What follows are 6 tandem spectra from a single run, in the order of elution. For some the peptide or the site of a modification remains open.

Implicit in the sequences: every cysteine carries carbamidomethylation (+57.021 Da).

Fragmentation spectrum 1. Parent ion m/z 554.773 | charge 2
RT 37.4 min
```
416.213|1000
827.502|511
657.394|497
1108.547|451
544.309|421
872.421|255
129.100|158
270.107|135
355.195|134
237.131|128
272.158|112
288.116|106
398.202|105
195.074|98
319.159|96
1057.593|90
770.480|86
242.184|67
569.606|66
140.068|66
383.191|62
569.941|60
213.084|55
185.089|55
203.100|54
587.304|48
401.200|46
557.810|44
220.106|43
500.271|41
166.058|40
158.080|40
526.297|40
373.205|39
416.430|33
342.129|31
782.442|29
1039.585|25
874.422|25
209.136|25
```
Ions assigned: 587.30 -> y5+, 872.42 -> y8+ +PGM, 237.13 -> b2+ +VH, 373.21 -> b4-H2O+, 209.14 -> a2+, 1108.55 -> precursor+
Sequence: VHPGMPDEVK (confidence 0.60)

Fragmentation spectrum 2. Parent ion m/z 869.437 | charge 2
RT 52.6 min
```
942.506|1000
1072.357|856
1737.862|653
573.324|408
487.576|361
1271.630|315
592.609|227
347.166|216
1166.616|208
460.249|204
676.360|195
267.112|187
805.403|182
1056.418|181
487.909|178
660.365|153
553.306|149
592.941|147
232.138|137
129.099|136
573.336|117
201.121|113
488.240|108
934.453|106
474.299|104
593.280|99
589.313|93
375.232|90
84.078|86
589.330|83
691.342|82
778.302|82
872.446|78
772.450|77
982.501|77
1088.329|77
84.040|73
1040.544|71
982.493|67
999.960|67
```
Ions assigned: 375.23 -> y3+ +LSR, 474.30 -> y4+ +V, 589.33 -> y5+ +D, 676.36 -> y6+ +S, 805.40 -> y7+ +E, 934.45 -> y8+ +E, 691.34 -> b6+, 1737.86 -> precursor+
Sequence: DKGYVQLEESDVLSR (confidence 0.90)
Molecular formula: C74H120N20O28
Matched intensity: 19%
Bond coverage: 7 of 14
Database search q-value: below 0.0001
Organism: Cuniculiplasma divulgatum

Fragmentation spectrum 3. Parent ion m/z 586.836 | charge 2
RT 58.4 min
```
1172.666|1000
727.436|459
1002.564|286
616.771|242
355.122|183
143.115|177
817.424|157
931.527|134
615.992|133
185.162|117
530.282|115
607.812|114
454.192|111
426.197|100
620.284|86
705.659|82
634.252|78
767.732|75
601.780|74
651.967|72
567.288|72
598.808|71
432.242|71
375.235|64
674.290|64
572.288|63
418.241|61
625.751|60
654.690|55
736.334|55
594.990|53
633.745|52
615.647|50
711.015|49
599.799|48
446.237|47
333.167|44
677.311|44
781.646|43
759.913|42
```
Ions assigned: 432.24 -> y4+, 727.44 -> y7+ +PVV, 931.53 -> y9+ +GF, 1002.56 -> y10+ +A, 446.24 -> b5+, 1172.67 -> precursor+
Sequence: GIAGFPVVVGEK (confidence 0.90)
Molecular formula: C55H89N13O15
Matched intensity: 41%
Bond coverage: 4 of 11
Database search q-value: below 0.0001
Organism: Cuniculiplasma divulgatum

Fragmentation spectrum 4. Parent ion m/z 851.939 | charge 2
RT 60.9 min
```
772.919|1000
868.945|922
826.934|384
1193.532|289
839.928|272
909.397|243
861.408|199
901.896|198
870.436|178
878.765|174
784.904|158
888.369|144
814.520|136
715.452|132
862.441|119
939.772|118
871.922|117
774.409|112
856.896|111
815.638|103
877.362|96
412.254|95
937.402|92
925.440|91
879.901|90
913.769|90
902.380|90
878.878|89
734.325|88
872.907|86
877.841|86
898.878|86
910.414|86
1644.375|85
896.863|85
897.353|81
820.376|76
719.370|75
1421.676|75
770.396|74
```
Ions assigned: 1193.53 -> y12+, 877.36 -> y8-NH3+
Sequence: IVIALGGNALMESGDSR (confidence 0.60)

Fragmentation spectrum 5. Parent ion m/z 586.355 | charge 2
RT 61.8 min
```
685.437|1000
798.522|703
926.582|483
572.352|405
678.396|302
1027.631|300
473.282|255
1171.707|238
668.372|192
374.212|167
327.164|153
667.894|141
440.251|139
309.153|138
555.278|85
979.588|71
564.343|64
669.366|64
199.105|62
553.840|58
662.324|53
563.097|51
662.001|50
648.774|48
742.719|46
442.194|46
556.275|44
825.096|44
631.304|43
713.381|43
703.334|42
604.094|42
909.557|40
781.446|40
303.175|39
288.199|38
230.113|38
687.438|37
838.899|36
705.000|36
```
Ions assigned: 288.20 -> y2+ +IR, 979.59 -> b9-H2O+, 1171.71 -> precursor+
Sequence: KDLVSILDIR (confidence 0.60)

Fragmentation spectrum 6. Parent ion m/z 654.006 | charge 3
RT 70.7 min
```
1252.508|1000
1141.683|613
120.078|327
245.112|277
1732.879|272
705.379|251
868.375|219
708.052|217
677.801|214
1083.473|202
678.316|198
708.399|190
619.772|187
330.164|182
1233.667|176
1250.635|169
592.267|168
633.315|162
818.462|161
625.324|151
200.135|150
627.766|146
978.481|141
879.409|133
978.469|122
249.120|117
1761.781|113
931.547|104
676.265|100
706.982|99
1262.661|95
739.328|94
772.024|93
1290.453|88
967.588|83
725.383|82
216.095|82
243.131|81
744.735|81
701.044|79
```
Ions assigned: 705.38 -> y7+, 818.46 -> y8+ +I, 1732.88 -> y16+
Sequence: NIDEVYHLASILSATGEK (confidence 0.60)

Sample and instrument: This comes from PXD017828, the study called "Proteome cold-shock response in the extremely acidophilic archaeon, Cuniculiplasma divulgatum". The biological source of the sample is Cuniculiplasma divulgatum. The study asks how the acidophilic archaeon Cuniculiplasma divulgatum responds to a short cold shock. Triplicate exponential cultures grown at 37 °C were split; one half was placed at 0 °C for 3 h while the other half stayed at 37 °C, and intracellular proteomes were compared by label-free quantification. Sample details: strain: S5 (JCM 30642T); material: cells; medium: modified DSMZ medium 88. Protease: trypsin.